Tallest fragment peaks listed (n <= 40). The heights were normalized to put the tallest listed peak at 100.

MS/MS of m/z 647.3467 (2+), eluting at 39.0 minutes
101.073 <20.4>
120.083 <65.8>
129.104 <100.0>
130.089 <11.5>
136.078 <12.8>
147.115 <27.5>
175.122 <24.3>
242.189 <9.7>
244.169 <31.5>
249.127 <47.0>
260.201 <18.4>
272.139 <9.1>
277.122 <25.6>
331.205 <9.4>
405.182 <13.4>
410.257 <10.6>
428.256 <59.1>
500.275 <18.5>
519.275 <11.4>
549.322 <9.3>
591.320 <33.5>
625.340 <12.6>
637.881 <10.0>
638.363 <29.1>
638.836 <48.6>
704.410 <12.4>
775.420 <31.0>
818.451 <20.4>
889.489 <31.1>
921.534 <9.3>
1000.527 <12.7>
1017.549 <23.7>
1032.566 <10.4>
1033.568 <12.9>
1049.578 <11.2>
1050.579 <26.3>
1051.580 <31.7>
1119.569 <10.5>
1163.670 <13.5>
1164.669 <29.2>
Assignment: FQQANLYPSPK with an M+1 precursor
Probability correct: 0.90
Molecular formula: C60H89N15O17 | Matched intensity: 51% | Bonds covered: 9 of 10 | Measured neutral mass: 1292.679 Da (M+1 peak) | Residues whose order the peaks leave open: F1-Q2
Fragment assignments: 101.073 is imm(Q) | 120.083 is imm(F) | 129.104 is y1-18 | 130.089 is y1-17 | 136.078 is imm(Y) | 147.115 is y1 | 244.169 is y2 | 331.205 is y3 | 428.256 is y4 | 500.275 is y9-18^2 | 591.320 is y5 | 704.410 is y6 | 818.451 is y7 | 889.489 is y8 | 1000.527 is y9-17 | 1017.549 is y9

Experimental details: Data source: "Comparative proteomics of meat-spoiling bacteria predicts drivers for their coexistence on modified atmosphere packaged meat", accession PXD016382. Sample details: material: bacterial cells; medium: meat simulation medium; time: exponential growth phase. Peptides were generated by digestion with trypsin. Setup: Q Exactive HF-X, HCD.